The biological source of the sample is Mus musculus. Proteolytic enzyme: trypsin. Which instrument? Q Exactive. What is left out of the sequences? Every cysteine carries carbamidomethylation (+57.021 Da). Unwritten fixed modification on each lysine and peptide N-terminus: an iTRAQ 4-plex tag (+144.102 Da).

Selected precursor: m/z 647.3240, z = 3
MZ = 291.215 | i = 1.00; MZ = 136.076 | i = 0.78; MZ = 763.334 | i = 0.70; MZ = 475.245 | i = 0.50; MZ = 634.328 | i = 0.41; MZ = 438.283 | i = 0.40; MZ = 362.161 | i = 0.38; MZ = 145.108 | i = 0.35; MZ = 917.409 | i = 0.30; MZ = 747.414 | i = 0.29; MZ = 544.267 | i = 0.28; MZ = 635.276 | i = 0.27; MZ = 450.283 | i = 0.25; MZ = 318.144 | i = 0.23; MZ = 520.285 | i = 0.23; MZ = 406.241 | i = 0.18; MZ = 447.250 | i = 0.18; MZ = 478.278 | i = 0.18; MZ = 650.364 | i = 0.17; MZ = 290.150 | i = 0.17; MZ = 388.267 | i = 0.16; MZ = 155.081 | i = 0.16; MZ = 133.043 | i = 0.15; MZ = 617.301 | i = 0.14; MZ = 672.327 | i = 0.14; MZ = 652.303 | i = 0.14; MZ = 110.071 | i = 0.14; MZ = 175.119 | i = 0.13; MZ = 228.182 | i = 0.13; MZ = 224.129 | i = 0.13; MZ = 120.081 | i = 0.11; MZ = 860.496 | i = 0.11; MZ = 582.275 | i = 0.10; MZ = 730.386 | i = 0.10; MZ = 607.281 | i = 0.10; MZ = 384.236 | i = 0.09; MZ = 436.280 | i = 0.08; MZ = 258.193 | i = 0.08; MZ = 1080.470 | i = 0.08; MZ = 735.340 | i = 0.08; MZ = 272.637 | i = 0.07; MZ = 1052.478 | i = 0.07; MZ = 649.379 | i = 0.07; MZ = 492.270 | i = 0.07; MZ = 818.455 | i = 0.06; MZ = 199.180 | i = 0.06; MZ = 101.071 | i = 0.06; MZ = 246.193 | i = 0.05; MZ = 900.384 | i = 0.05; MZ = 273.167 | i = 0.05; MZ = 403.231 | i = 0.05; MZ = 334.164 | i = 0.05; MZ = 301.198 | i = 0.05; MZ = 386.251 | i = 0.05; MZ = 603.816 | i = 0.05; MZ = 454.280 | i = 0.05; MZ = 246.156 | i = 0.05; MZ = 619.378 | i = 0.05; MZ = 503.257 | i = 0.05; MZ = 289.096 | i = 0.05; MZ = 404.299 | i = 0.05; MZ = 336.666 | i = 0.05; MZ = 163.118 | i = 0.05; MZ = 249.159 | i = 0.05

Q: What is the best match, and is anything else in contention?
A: {"GCICQPGYLLNNDK": "99%"}

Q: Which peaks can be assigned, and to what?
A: 291.215 = y1; 406.241 = y2; 520.285 = y3; 634.328 = y4; 747.414 = y5; 860.496 = y6; 362.161 = b2; 475.245 = b3; 635.276 = b4; 763.334 = b5; 917.409 = b7; 1080.470 = b8; 503.257 = y3-NH3; 617.301 = y4-NH3; 730.386 = y5-NH3; 900.384 = b7-NH3; 334.164 = a2; 447.250 = a3; 607.281 = a4; 735.340 = a5; 1052.478 = a8; 155.081 = internal PG; 289.096 = internal CQ; 318.144 = internal PGY; 101.071 = imm(Q); 133.043 = imm(C(cam)); 136.076 = imm(Y); 145.108 = intact tag

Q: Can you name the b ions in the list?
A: b2, b3, b4, b5, b7 and b8.

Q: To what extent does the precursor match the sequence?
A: The m/z should be 647.3251 in theory, so the error is -1.7 ppm.